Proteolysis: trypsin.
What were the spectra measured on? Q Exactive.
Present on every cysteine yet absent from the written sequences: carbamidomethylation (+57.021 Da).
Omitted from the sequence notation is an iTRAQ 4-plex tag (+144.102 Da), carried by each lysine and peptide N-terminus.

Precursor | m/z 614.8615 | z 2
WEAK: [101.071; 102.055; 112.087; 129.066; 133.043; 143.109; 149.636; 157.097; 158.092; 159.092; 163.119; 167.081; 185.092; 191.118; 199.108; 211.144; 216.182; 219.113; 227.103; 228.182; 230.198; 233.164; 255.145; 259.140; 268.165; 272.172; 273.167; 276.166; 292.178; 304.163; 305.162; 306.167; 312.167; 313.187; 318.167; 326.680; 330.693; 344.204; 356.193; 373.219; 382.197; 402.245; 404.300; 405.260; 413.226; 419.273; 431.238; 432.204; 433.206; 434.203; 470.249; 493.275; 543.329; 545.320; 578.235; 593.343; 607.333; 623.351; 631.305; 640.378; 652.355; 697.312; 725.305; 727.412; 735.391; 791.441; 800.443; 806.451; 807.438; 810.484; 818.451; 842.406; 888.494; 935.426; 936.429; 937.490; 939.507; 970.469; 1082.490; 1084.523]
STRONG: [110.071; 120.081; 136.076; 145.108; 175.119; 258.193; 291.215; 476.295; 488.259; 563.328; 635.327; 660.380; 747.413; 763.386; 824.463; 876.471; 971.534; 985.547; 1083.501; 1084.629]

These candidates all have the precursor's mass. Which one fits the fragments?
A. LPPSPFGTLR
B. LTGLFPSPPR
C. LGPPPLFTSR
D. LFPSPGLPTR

Answer D: LFPSPGLPTR.

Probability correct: 99%
Fragment matches: 112.087 = imm(R-NH3), 120.081 = imm(F), 145.108 = tag ion, 158.092 = y1-NH3, 175.119 = y1, 230.198 = a1, 258.193 = b1, 259.140 = y2-NH3, 268.165 = internal PGL, 276.166 = y2, 356.193 = y3-NH3, 373.219 = y3, 405.260 = b2, 543.329 = y5, 623.351 = y6-NH3, 640.378 = y6, 727.412 = y7, 806.451 = y8-H2O, 807.438 = y8-NH3, 824.463 = y8, 971.534 = y9